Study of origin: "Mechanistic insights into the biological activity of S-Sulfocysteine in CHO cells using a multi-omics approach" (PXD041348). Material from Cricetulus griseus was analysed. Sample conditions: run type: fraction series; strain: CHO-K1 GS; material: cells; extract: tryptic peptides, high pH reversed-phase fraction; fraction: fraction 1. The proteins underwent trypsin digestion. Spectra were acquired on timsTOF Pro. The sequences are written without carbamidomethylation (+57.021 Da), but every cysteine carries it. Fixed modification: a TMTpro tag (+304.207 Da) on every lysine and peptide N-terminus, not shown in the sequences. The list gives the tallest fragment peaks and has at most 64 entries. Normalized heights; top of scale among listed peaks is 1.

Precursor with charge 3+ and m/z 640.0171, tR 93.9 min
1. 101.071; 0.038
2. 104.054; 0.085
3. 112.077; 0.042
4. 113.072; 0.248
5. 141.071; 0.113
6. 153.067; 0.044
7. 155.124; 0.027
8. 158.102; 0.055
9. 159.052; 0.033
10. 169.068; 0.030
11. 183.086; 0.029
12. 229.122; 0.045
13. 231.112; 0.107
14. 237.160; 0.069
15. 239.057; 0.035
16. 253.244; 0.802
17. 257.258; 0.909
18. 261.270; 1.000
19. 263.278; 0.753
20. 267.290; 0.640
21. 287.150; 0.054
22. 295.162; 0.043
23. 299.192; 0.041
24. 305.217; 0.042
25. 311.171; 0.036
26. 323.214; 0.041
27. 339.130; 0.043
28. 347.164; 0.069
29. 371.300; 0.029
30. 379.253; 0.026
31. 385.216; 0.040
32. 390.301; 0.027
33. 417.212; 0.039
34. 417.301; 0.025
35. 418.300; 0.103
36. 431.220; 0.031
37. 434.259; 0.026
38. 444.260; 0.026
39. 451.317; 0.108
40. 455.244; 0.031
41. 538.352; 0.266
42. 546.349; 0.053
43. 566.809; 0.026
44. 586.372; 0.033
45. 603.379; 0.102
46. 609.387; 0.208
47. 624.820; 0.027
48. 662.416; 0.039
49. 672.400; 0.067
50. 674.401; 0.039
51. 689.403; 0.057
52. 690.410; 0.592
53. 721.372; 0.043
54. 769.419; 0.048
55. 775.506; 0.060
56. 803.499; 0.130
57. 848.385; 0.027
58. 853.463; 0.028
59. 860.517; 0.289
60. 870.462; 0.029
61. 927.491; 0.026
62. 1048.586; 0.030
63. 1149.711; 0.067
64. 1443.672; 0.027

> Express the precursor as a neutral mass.
First m/z − 1.00728, then × 3: 1917.029 Da.

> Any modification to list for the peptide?
No, none to report.

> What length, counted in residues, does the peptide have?
It has 13 residues.

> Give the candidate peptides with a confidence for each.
{"LQGSIGMGTCASK": 0.99}

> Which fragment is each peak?
y1 (451.317); y2 (538.352); y3 (609.387); y4 (769.419); y4 2+ (385.216); y5 (870.462); y6 (927.491); b1 (418.300); b2 (546.349); b3 (603.379); b4 (690.410); b5 (803.499); b6 (860.517); b8 (1048.586); y6-H2O 2+ (455.244); b4-H2O (672.400); a1 (390.301); a4 (662.416); Imm-Q (101.071); Imm-M (104.054); cleaved tag (305.217)

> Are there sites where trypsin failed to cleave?
Missed cleavages: none.

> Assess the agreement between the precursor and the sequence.
The error is -0.7 ppm relative to the theoretical m/z of 640.0176.

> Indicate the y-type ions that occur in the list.
y1, y2, y3, y4, y5 and y6.

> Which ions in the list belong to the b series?
b1, b2, b3, b4, b5, b6 and b8.